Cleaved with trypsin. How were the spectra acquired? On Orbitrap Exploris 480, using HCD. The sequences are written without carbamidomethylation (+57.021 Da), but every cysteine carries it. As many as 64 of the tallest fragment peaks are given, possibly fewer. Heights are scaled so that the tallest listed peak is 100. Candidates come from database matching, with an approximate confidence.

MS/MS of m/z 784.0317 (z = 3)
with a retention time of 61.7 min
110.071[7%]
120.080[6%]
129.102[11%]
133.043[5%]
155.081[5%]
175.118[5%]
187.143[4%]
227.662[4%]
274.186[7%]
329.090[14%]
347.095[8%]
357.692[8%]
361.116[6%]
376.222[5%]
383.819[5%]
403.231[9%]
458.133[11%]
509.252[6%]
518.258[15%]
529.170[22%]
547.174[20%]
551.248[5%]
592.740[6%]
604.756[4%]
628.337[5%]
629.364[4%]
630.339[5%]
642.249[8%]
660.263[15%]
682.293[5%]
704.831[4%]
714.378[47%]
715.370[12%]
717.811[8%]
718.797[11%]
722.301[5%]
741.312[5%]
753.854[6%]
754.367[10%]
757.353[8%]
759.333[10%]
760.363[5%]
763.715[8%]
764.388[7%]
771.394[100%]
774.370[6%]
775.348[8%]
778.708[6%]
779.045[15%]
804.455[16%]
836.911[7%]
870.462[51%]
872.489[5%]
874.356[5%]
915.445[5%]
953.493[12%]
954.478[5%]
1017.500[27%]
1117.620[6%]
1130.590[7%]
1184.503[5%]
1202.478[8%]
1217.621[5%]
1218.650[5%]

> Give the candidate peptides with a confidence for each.
EGCEAIVDTGTSLM(ox)VGPVDEVR
Reliability: 0.99

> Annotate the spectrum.
y1 = 175.12, y2 = 274.19, y3 = 403.23, y4 = 518.26, y6 = 714.38, y6++ = 357.69, y7 = 771.39, y8 = 870.46, y9 = 1017.50, y9++ = 509.25, y10 = 1130.59, y11 = 1217.62, b5 = 547.17, b6 = 660.26, b7 = 759.33, b8 = 874.36, y7-NH3 = 754.37, y16-H2O++ = 836.91, b3-H2O = 329.09, b4-H2O = 458.13, b5-H2O = 529.17, b6-H2O = 642.25, b7-H2O = 741.31, b12-H2O = 1202.48, internal-GP = 155.08, internal-CEA = 361.12, imm(C(cam)) = 133.04

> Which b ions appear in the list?
b5, b6, b7 and b8.

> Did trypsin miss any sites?
Zero.

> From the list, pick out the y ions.
y1, y2, y3, y4, y6, y7, y8, y9, y10 and y11.

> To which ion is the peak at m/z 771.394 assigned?
The peak at m/z 771.394 is the ion y7, which here means the last 7 residues (GPVDEVR), charge 1+.